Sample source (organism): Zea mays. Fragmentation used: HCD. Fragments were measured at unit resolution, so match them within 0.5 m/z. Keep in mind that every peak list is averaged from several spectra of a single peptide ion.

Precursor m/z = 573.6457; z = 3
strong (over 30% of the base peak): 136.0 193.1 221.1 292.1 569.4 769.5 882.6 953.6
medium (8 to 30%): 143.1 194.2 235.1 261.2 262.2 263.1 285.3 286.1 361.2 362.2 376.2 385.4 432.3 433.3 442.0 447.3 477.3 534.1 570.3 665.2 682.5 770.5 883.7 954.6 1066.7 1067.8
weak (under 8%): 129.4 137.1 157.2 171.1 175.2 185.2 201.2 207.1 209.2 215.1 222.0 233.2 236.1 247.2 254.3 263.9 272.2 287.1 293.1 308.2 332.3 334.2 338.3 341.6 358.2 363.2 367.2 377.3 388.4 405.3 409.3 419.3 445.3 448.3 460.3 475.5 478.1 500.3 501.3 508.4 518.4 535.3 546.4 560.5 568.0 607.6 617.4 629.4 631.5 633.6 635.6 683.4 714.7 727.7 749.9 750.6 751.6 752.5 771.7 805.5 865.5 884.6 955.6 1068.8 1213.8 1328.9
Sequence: GYAVDFLAISLHAVSR
Confidence: 99%
Modifications: none | Molecular formula: C79H123N21O22 | Theoretical neutral mass: 1717.9152 Da | Cleavages seen: 14 of 15
Interpreted peaks:
136.0 → Imm-Y
157.2 → y1-H2O
175.2 → y1
193.1 → a2
221.1 → b2
262.2 → y2
285.3 → y5++
292.1 → b3
361.2 → y3
385.4 → y7++
419.3 → b8++
432.3 → y4
442.0 → y8++
477.3 → y9++
534.1 → y10++
569.4 → y5
570.3 → y5 iso1
665.2 → y12++
682.5 → y6
683.4 → y6 iso1
769.5 → y7
770.5 → y7 iso1
882.6 → y8
883.7 → y8 iso1
953.6 → y9
954.6 → y9 iso1
1066.7 → y10
1067.8 → y10 iso1
1213.8 → y11